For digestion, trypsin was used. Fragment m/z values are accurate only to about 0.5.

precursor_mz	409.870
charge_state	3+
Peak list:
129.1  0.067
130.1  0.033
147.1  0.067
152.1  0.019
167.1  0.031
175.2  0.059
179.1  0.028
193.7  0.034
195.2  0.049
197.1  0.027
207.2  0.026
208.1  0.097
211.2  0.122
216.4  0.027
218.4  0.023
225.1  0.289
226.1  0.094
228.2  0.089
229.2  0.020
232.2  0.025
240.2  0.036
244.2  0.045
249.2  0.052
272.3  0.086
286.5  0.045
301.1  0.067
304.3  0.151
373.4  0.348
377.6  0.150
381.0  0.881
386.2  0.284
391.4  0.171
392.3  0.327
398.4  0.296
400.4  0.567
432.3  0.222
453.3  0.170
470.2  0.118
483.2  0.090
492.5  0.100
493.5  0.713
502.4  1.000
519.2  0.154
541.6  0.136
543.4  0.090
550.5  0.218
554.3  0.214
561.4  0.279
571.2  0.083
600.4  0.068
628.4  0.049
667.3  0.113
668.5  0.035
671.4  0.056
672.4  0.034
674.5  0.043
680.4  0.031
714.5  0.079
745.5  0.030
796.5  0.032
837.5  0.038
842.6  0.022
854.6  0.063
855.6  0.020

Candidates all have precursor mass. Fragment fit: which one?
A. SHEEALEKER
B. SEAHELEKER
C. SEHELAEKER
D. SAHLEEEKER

Candidate A. Matched b and y ion counts: 17 for A, 12 for B, 13 for C and 10 for D.

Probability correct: 0.99
Ions assigned:
* 175.2 = y1
* 197.1 = a2
* 207.2 = b2-H2O
* 225.1 = b2
* 304.3 = y2
* 373.4 = y6^2
* 381.0 = y9^3
* 432.3 = y3
* 483.2 = b4
* 493.5 = y8-H2O^2
* 502.4 = y8^2
* 543.4 = y4-H2O
* 554.3 = b5
* 561.4 = y4
* 571.2 = y9^2
* 667.3 = b6
* 668.5 = b6 isotope
* 674.5 = y5
* 745.5 = y6
* 796.5 = b7